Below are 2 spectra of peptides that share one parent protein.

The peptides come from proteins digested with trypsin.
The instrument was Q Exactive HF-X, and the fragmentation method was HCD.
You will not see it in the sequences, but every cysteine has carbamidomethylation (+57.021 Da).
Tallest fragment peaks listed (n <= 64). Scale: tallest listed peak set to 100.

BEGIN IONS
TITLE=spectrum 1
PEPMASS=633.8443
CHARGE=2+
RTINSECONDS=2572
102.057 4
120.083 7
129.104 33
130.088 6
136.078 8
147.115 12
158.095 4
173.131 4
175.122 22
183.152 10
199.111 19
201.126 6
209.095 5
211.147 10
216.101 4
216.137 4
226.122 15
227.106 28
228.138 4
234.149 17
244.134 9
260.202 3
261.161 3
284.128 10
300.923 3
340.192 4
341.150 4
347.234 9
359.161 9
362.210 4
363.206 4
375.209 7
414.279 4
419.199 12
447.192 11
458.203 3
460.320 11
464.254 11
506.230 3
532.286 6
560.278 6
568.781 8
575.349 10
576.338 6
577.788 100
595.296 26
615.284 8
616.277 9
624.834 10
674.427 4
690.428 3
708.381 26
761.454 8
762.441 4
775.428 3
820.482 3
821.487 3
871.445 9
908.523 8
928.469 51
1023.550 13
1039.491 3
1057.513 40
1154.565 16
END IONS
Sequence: DKDFSVN[Deamidated]IISK [0.99]
Explained peaks:
120.083: immonium F
129.104: y1-18
130.088: y1-17
147.115: y1
216.137: a2
226.122: b2-18
227.106: b2-17
234.149: y2
244.134: b2
341.150: b3-18
347.234: y3
359.161: b3
460.320: y4
506.230: b4
575.349: y5
624.834: prec-18^2+
761.454: y7
908.523: y8
1023.550: y9

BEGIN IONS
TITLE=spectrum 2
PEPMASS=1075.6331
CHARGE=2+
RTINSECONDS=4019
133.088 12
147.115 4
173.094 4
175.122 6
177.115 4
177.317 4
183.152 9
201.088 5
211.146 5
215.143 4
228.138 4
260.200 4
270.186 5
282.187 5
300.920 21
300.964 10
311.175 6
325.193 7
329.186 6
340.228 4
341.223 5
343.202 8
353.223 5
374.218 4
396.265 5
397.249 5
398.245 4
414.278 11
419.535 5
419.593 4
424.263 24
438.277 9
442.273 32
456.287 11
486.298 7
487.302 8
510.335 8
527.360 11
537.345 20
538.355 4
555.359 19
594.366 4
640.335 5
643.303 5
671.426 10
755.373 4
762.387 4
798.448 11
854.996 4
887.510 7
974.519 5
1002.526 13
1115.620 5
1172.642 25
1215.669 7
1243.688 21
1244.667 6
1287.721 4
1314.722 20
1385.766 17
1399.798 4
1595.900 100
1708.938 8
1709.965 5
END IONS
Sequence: TAVGLLPIAAAGIDTDAILAGAR [0.99]
Explained peaks:
173.094: b2
175.122: y1
183.152: int. LP-28
211.146: int. LP
228.138: int. AVG
270.186: int. VGL
282.187: int. PIA
311.175: b4-18
329.186: b4
341.223: int. AVGL
353.223: int. PIAA
374.218: y4
414.278: a5
424.263: b5-18
442.273: b5
487.302: y5
527.360: a6
537.345: b6-18
555.359: b6
671.426: y7
798.448: y17^2+
854.996: y18^2+
887.510: y9
1002.526: y10
1115.620: y11
1172.642: y12
1243.688: y13
1314.722: y14
1385.766: y15
1595.900: y17

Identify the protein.
Glucose-6-phosphate isomerase (pgi, A0A1D2LA04, Brochothrix thermosphacta).

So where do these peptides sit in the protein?
DKDFSVNIISK (134-144), TAVGLLPIAAAGIDTDAILAGAR (212-234).

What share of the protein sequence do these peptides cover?
They account for 34 of the protein's 450 residues (8%).